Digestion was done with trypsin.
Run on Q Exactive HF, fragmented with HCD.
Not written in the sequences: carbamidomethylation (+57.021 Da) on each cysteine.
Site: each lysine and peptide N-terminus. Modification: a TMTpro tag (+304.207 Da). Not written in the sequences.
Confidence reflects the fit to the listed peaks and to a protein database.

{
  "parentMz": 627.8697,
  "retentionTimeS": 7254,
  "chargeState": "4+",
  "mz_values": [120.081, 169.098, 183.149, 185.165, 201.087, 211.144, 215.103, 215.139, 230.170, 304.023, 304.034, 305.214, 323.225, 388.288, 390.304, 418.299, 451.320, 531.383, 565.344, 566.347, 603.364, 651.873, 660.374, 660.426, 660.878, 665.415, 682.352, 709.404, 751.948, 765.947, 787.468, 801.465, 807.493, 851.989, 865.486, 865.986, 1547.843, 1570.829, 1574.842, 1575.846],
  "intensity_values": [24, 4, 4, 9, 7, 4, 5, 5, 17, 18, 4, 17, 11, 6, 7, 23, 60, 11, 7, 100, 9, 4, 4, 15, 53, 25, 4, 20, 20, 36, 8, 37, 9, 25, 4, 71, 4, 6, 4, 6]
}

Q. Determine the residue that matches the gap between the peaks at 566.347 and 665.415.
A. It works out to 99.068, which fits valine (V) (residue mass 99.068).

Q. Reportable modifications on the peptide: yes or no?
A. None to report.

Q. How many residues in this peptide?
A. A total of 16 residues.

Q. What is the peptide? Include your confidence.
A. {"LIEFLERDPLAELVDK": "99%"}

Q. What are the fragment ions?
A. 451.320 y1, 566.347 y2, 665.415 y3, 418.299 b1, 531.383 b2, 660.426 b3, 807.493 b4, 603.364 b7²⁺, 660.878 b8²⁺, 709.404 b9²⁺, 765.947 b10²⁺, 801.465 b11²⁺, 865.986 b12²⁺, 651.873 b8-H2O²⁺, 390.304 a1, 183.149 internal-PL-CO, 201.087 internal-AE, 211.144 internal-PL, 215.103 internal-VD, 120.081 F immonium, 305.214 tag ion

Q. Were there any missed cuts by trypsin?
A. The sequence shows 1: after R7.